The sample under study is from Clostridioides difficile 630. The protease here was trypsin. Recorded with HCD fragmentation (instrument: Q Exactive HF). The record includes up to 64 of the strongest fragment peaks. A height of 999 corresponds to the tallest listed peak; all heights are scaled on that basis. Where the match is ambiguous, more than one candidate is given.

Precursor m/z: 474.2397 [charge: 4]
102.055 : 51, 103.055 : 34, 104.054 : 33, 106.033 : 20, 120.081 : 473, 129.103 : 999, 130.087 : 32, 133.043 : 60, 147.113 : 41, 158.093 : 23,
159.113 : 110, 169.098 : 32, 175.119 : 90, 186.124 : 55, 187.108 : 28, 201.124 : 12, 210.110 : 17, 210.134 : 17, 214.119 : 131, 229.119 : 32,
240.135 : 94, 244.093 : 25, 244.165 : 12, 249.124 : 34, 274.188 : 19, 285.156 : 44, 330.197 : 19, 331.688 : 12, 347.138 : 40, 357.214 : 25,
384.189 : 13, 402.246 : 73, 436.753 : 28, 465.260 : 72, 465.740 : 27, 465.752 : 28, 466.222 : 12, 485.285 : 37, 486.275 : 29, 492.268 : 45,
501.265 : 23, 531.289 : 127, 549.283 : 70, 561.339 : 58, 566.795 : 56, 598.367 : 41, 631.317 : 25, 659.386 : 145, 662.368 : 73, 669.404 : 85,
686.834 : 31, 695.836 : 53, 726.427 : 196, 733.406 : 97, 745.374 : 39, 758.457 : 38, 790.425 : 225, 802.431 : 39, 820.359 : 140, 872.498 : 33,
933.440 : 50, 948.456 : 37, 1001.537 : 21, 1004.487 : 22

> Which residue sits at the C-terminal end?
R, arginine.

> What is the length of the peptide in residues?
It contains 15 residues.

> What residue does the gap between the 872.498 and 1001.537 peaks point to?
Difference 129.039, in line with glutamate (E) (residue mass 129.043).

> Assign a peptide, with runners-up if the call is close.
FEKVEEMENVKEQVR (0.99)

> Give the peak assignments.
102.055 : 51 [imm(E)], 103.055 : 34 [?], 104.054 : 33 [imm(M)], 106.033 : 20 [?], 120.081 : 473 [imm(F)], 129.103 : 999 [?], 130.087 : 32 [?], 133.043 : 60 [?], 147.113 : 41 [?], 158.093 : 23 [y1-17],
159.113 : 110 [?], 169.098 : 32 [?], 175.119 : 90 [y1], 186.124 : 55 [?], 187.108 : 28 [?], 201.124 : 12 [?], 210.110 : 17 [?], 210.134 : 17 [?], 214.119 : 131 [?], 229.119 : 32 [?],
240.135 : 94 [?], 244.093 : 25 [?], 244.165 : 12 [?], 249.124 : 34 [a2], 274.188 : 19 [y2], 285.156 : 44 [?], 330.197 : 19 [y5^2+], 331.688 : 12 [?], 347.138 : 40 [?], 357.214 : 25 [internal-EKV],
384.189 : 13 [?], 402.246 : 73 [y3], 436.753 : 28 [y7^2+], 465.260 : 72 [?], 465.740 : 27 [?], 465.752 : 28 [?], 466.222 : 12 [?], 485.285 : 37 [?], 486.275 : 29 [b4-18], 492.268 : 45 [y8-18^2+],
501.265 : 23 [?], 531.289 : 127 [y4], 549.283 : 70 [?], 561.339 : 58 [?], 566.795 : 56 [y9^2+], 598.367 : 41 [?], 631.317 : 25 [y10^2+], 659.386 : 145 [y5], 662.368 : 73 [?], 669.404 : 85 [?],
686.834 : 31 [y11-18^2+], 695.836 : 53 [y11^2+], 726.427 : 196 [?], 733.406 : 97 [?], 745.374 : 39 [y12^2+], 758.457 : 38 [y6], 790.425 : 225 [?], 802.431 : 39 [?], 820.359 : 140 [?], 872.498 : 33 [y7],
933.440 : 50 [?], 948.456 : 37 [?], 1001.537 : 21 [y8], 1004.487 : 22 [?]

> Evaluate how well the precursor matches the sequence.
From the calculated m/z, 474.2398, an error of -0.3 ppm follows.